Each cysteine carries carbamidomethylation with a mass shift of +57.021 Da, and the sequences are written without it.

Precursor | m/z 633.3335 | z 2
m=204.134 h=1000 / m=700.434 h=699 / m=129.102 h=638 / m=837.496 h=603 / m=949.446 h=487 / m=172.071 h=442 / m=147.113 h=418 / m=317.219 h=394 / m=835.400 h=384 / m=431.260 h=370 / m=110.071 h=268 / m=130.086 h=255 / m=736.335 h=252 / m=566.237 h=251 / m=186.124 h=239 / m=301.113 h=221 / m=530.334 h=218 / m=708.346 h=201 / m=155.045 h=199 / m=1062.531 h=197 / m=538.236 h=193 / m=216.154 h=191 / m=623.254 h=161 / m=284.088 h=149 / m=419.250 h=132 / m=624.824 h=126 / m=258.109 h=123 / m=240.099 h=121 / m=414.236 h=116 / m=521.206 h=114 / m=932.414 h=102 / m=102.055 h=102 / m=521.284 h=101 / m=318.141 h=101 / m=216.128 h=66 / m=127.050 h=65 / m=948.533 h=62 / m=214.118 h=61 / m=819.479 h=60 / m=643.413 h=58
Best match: GNEQHGLVNLGK, almost certain, 99%
Chemical formula: C53H88N18O18; Theoretical neutral mass: 1264.6524 Da; Precursor mass error: +0.0 ppm; Protein: Large ribosomal subunit protein uL2 (rplB, A0AAX1K108); Species: Streptococcus mutans; Measured neutral mass: 1264.652 Da; Stretches of unproven order: G1-N2
Labelled peaks: [(147.11, "y1"), (204.13, "y2"), (317.22, "y3"), (431.26, "y4"), (530.33, "y5"), (643.41, "y6"), (700.43, "y7"), (837.50, "y8"), (419.25, "y8(2+)"), (172.07, "b2"), (301.11, "b3"), (566.24, "b5"), (623.25, "b6"), (736.34, "b7"), (835.40, "b8"), (949.45, "b9"), (1062.53, "b10"), (129.10, "y1-H2O"), (130.09, "y1-NH3"), (186.12, "y2-H2O"), (414.24, "y4-NH3"), (948.53, "y9-NH3"), (155.05, "b2-NH3"), (284.09, "b3-NH3"), (932.41, "b9-NH3"), (538.24, "a5"), (708.35, "a7"), (624.82, "precursor-NH3(2+)"), (214.12, "internal VN"), (240.10, "internal EQ-H2O"), (258.11, "internal EQ"), (102.06, "imm(E)"), (110.07, "imm(H)")]

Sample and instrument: The sample is from Streptococcus mutans serotype C. Sample conditions: material: cytoplasmic membrane; medium: Terleckyj defined medium; genotype: srtA deletion. Protein digestion was performed with trypsin. Data acquired on Q Exactive HF.